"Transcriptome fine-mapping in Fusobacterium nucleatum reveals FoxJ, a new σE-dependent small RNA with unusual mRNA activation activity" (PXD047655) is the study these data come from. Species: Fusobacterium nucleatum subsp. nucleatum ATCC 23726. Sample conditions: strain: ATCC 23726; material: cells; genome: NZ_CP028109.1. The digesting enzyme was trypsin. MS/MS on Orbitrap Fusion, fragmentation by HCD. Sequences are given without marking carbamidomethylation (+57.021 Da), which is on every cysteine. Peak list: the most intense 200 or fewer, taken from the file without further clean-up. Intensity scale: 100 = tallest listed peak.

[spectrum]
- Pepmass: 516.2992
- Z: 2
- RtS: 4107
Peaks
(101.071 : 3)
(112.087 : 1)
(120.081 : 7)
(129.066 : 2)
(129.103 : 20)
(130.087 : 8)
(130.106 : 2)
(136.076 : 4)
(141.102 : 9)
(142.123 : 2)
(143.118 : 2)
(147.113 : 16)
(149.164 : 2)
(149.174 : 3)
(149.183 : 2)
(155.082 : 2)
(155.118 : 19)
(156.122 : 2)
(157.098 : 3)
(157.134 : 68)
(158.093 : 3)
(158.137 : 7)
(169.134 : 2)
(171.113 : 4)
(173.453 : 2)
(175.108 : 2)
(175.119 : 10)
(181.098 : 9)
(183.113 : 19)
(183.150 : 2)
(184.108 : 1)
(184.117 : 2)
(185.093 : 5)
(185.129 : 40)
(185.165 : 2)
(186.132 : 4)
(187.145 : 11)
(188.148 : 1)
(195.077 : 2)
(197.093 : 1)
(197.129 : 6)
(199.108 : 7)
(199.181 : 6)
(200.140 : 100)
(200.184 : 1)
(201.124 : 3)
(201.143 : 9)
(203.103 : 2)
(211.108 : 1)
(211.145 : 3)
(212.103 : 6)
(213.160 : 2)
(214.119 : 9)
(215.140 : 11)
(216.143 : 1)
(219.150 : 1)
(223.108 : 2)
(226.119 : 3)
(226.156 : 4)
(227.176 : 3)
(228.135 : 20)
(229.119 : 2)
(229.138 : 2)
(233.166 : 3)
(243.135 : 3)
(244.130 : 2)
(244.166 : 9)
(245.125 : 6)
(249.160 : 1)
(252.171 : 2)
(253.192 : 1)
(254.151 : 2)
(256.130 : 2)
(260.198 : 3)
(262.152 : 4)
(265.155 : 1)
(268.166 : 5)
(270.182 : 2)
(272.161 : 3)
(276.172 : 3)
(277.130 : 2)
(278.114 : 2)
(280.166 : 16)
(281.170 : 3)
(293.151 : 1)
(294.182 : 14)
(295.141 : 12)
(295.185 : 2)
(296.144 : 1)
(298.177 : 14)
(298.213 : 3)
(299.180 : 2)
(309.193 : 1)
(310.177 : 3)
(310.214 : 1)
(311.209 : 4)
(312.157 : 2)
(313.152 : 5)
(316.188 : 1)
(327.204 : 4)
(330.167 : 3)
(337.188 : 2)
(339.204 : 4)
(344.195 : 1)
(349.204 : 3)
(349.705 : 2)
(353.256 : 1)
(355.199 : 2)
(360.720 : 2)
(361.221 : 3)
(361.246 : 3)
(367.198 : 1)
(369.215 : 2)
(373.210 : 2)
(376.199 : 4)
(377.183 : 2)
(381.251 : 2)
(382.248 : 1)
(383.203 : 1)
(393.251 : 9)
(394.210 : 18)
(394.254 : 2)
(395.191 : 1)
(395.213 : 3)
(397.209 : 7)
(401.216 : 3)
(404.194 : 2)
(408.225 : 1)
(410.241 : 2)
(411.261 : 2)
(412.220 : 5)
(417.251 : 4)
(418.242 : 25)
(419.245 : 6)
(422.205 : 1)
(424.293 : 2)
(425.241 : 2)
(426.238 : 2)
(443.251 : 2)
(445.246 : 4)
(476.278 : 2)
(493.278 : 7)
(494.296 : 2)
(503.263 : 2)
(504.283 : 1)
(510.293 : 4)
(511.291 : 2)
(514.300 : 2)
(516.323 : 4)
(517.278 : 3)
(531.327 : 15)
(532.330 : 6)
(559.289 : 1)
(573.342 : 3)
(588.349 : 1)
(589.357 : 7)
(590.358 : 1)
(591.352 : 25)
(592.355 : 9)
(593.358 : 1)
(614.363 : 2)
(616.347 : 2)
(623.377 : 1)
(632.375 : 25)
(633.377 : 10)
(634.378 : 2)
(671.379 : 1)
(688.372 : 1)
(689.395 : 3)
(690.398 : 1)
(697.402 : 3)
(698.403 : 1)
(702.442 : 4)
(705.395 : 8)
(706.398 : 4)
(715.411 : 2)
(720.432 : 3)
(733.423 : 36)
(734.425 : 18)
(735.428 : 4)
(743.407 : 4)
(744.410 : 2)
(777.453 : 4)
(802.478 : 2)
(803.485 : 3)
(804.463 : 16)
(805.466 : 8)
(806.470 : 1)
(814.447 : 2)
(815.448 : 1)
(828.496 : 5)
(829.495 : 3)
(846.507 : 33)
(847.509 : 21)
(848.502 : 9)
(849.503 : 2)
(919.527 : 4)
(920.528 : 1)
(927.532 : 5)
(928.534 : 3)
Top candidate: NIVNPTVFK (confidence 99%)
PTMs: none
Chemical formula: C48H78N12O13
Calculated mass: 1030.5811 Da
Precursor mass error: +2.6 ppm
Explained intensity: 32%
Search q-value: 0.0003
Source protein: Peptidase S8/S53 domain-containing protein (HMPREF0397_1983, D5RFJ8)
Protein positions: 144-152
Peak labels:
ion	m/z
F immonium	120.081
y1-H2O	129.103
y1-NH3	130.087
y1-H2O M+1	130.106
y1	147.113
a2	200.140
a2 M+1	201.143
b2-NH3	211.108
b2	228.135
b2 M+1	229.138
y2-H2O	276.172
int. PTV-H2O	280.166
int. PTV-H2O M+1	281.170
y2	294.182
int. NPT-H2O	295.141
y2 M+1	295.185
int. NPT-H2O M+1	296.144
int. PTV	298.177
int. PTV M+1	299.180
b3-H2O	309.193
b3-NH3	310.177
int. NPT	313.152
b3	327.204
y6-H2O 2+	344.195
y3	393.251
y3 M+1	394.254
int. VNPT	412.220
int. PTVF	445.246
y4	494.296
y5-H2O	573.342
y5	591.352
y5 M+1	592.355
y5 M+2	593.358
y6-NH3	688.372
y6	705.395
y6 M+1	706.398
y7	804.463
y7 M+1	805.466
y7 M+2	806.470
Further peaks fit a co-eluting peptide: AILTTIGVSR, charge 2, m/z 515.82; its peaks: y1 175.119, b2 185.129, y2 262.152, b3 298.213, y3 361.221, y4 418.242, y5 531.327, y6 632.375, y7 733.423, y8 846.507